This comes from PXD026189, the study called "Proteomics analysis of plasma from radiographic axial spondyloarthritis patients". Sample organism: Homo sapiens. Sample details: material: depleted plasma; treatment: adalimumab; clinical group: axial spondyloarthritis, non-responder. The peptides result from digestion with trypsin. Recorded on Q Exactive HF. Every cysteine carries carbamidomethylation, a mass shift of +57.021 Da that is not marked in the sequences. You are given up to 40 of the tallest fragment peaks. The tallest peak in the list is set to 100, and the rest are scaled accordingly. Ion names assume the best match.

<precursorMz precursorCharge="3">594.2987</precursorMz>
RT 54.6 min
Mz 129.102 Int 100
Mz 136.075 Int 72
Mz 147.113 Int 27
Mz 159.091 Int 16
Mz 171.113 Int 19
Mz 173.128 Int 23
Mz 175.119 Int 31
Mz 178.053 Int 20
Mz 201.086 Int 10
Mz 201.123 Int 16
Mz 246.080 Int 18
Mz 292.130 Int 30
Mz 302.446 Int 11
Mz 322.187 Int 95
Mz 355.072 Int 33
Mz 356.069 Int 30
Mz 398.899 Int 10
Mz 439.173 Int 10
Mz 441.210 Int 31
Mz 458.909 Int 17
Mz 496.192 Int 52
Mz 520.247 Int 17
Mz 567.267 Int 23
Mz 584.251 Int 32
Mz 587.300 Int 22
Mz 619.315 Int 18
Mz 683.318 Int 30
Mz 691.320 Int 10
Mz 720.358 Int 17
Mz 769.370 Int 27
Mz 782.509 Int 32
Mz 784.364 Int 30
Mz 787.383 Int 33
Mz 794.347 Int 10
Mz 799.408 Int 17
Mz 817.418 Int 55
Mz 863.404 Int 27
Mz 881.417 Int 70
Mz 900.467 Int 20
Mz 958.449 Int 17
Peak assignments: y2 at 322.19; y7 at 881.42; y14-H2O++ at 817.42; b7 at 787.38; y4 at 584.25; y1 at 175.12; y7++ at 441.21; y5 at 683.32; y6 at 784.36; b7-H2O at 769.37; y7-H2O at 863.40; int(TV-CO) at 173.13; b8 at 900.47; y5-CH4SO at 619.32; y4-CH4SO at 520.25; int(TV) at 201.12; b2 at 201.09
Candidate peptides:
1) EALKESQ(+0.98)LPTVM(+15.99)DFR (confidence 0.90)
Mods: deamidation on Q7 and oxidation on M12; Formula: C77H125N19O27S; Monoisotopic mass: 1779.8713 Da; Mass error: +1.7 ppm; Share of listed intensity explained: 48%; Protein: Apolipoprotein B-100 (APOB, P04114); Position in protein: 617-631; Order taken from the database: E1-A2, L3-Q7, M12-D13